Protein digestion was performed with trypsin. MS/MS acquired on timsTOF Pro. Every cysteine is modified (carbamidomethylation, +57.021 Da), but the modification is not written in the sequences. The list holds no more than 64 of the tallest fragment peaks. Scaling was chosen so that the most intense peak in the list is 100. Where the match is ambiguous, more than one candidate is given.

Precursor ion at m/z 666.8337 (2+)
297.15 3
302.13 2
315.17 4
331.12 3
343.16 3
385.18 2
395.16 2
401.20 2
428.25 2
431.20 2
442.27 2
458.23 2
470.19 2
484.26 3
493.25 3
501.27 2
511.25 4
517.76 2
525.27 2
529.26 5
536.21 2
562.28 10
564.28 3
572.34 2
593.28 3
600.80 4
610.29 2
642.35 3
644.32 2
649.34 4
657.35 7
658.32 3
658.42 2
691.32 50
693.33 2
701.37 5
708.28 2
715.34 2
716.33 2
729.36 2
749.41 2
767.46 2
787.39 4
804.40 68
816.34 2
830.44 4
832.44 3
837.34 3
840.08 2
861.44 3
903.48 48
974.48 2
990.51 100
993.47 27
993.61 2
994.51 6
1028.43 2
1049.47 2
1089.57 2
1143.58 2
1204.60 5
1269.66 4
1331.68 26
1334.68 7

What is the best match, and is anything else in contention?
{"GADVSVIECNLR": "very strong"}

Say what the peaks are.
343.16 is b4, 401.20 is int DVSV, 511.25 is b6-H2O, 529.26 is b6, 562.28 is y4, 642.35 is b7, 658.32 is parent-NH3^2, 691.32 is y5, 804.40 is y6, 903.48 is y7, 990.51 is y8, 1028.43 is b10-NH3, 1089.57 is y9, 1204.60 is y10

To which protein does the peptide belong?
Carbamoyl phosphate synthase arginine-specific large chain (L914_13927, W2MWI7), residues 1249 to 1260 (not unique: other genes encoding it, 3).

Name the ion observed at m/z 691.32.
m/z 691.32 is due to y5, that is, the last 5 residues (ECNLR), charge 1+.

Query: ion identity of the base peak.
m/z 990.51 corresponds to y8, i.e. the last 8 residues (SVIECNLR), charge 1+.

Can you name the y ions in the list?
y4, y5, y6, y7, y8, y9 and y10.